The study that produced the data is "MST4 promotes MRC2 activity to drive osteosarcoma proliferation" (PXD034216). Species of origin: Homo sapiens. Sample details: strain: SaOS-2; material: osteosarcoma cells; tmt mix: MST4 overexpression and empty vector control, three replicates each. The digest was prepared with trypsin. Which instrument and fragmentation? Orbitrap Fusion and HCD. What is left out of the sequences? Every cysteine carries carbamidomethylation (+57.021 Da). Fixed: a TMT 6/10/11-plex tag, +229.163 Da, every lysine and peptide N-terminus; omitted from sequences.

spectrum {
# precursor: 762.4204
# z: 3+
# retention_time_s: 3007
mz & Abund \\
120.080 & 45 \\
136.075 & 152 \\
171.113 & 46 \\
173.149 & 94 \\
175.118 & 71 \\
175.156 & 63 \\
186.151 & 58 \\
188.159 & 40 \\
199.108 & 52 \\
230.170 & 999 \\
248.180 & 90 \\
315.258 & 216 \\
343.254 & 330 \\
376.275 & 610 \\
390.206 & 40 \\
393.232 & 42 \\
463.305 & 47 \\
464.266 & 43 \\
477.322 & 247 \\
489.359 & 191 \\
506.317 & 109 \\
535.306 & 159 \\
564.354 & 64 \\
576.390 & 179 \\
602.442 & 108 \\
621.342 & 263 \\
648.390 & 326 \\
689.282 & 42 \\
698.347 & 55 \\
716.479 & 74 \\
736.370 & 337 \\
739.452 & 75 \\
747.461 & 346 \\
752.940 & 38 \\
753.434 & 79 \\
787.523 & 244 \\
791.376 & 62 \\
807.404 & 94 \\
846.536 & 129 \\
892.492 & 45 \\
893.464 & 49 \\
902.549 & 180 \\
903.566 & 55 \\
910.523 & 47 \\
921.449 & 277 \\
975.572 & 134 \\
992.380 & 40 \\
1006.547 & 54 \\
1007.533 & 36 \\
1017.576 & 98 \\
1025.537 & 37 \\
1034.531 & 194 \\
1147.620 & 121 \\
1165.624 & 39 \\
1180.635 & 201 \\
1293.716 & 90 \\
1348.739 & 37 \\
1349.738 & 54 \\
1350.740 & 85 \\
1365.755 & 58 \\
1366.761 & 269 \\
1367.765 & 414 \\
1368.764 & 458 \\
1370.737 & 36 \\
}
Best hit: YAALVVEPTSDGNYVTK (very strong, 99%)
Mods: only the fixed ones
Explained intensity: 38%
Backbone bonds with an ion: 13 of 16
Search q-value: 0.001
Matched peaks:
| m/z | ion |
|---|---|
| 376.28 | y1+ +K |
| 477.32 | y2+ +T |
| 576.39 | y3+ +V |
| 739.45 | y4+ +Y |
| 910.52 | y6+ +GN |
| 1025.54 | y7+ +D |
| 393.23 | b1+ +Y |
| 464.27 | b2+ +A |
| 535.31 | b3+ +A |
| 648.39 | b4+ +L |
| 747.46 | b5+ +V |
| 846.54 | b6+ +V |
| 975.57 | b7+ +E |
| 1007.53 | y7-H2O+ |
| 136.08 | imm Y |
| 230.17 | cleaved tag |